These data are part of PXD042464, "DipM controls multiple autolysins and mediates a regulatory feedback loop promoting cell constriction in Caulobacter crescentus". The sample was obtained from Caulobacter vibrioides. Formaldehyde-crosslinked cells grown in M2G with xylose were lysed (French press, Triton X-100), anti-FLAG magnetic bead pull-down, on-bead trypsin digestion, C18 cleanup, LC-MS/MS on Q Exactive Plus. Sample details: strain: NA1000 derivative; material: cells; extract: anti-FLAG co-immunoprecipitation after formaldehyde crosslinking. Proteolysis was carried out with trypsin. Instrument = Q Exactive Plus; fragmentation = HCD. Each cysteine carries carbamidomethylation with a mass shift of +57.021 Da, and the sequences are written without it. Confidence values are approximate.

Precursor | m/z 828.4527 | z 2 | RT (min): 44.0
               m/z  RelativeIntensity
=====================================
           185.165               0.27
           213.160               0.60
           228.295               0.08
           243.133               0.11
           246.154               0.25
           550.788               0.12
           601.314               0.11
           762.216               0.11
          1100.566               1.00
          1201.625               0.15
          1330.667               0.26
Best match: VLIETPGGGVTLTGDAR [probable]
Modifications: none; Theoretical neutral mass: 1654.8890 Da; Precursor mass error: +1.1 ppm; Intensity explained: 94%; Bond coverage: 5 of 16; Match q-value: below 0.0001; Protein's organism: Caulobacter vibrioides; Neutral mass: 1654.891 Da; Residues the ladder does not order: V1-L2, P6-D15, A16-R17
Ion assignments: 246.154 [y(2) +AR] | 1100.566 [y(12)] | 550.788 [y(12)++] | 1201.625 [y(13) +T] | 601.314 [y(13)++] | 1330.667 [y(14) +E] | 213.160 [b(2) +VL] | 185.165 [a(2)] | 243.133 [int IE]